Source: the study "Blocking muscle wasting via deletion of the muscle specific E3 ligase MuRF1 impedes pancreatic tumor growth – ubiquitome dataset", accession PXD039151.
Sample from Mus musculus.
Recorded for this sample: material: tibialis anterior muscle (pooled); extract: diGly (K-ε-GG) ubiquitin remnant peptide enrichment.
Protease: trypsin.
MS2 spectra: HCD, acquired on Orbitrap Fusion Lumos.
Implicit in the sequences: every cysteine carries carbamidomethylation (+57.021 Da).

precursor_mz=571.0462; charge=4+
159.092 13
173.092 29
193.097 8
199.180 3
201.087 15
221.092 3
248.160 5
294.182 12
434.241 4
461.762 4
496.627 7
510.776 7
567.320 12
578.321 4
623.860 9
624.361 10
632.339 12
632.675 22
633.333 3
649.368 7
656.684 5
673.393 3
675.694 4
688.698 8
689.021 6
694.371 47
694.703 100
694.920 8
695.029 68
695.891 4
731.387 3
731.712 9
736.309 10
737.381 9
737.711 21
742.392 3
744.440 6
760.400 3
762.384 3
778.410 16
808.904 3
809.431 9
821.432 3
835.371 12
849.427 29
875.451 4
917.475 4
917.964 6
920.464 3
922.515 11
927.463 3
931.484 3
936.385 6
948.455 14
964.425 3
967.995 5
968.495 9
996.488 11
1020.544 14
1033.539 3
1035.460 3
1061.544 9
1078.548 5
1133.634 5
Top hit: AEWYRDDVLLK[+114.0429]ESKWTK
Chance of being right: 99%
Could also be: none
Modifications: a diglycine remnant of ubiquitin on K11 | Chemical formula: C104H157N27O31 | Calculated monoisotopic mass: 2280.1539 Da | Precursor mass error: +0.8 ppm | Bonds covered: 11 of 16 | Protein match: Myomesin 2 (Myom2, Q14BI5) | Position in protein: 314-330 | Taxon: Mus musculus
Marked peaks:
- Imm-W, 159.09
- a2+, 173.09
- b2+, 201.09
- y2+, 248.16
- y3+, 434.24
- y7++, 510.78
- y8++, 567.32
- y9++, 623.86
- y9++ isotope, 624.36
- y14+++, 632.34
- y14+++ isotope, 632.68
- y5+, 649.37
- y10++, 673.39
- y15+++, 694.37
- y15+++ isotope, 694.70
- y16+++, 737.38
- y16+++ isotope, 737.71
- y6-H2O+, 760.40
- y6+, 778.41
- b7+, 936.39
- y7+, 1020.54
- b8+, 1035.46
- y8+, 1133.63